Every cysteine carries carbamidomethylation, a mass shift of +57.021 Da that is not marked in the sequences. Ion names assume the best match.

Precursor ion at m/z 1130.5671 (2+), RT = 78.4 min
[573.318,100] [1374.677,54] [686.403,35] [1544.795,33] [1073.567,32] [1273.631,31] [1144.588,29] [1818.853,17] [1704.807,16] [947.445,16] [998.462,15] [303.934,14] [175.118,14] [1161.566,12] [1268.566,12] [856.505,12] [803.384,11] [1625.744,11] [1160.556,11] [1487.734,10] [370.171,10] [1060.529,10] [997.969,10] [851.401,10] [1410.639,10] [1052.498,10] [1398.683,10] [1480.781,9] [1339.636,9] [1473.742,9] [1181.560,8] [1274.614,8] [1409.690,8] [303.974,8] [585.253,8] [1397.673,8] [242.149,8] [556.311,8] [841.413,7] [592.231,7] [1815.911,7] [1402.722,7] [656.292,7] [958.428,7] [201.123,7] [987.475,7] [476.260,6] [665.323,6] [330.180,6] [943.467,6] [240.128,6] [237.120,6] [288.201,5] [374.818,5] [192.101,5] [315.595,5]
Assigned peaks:
175.118 → y(1) +R
288.201 → y(2) +L
476.260 → y(4) +GM
573.318 → y(5) +P
686.403 → y(6) +L
856.505 → y(8) +GI
1073.567 → y(10) +GC
1144.588 → y(11) +A
1273.631 → y(12) +E
1374.677 → y(13) +T
1487.734 → y(14) +L
1544.795 → y(15) +G
1704.807 → y(16) +C
1818.853 → y(17) +N
201.123 → b(2) +LS
556.311 → b(5) +LQN
987.475 → b(9)
242.149 → int LQ
Call: LSLQNCGLTEAGCGILPGMLR, high, 99%
Modifications: only the fixed ones
Theoretical neutral mass: 2259.1174 Da
Mass error: +1.0 ppm
Explained intensity: 56%
Bonds covered: 15 of 20
Source protein: Ribonuclease inhibitor (Rnh1, Q91VI7)
Residues: 85-105

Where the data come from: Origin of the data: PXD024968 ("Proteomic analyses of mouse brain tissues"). Species: Mus musculus. Protease used: trypsin. Tandem mass spectra were obtained on Q Exactive HF by means of HCD fragmentation.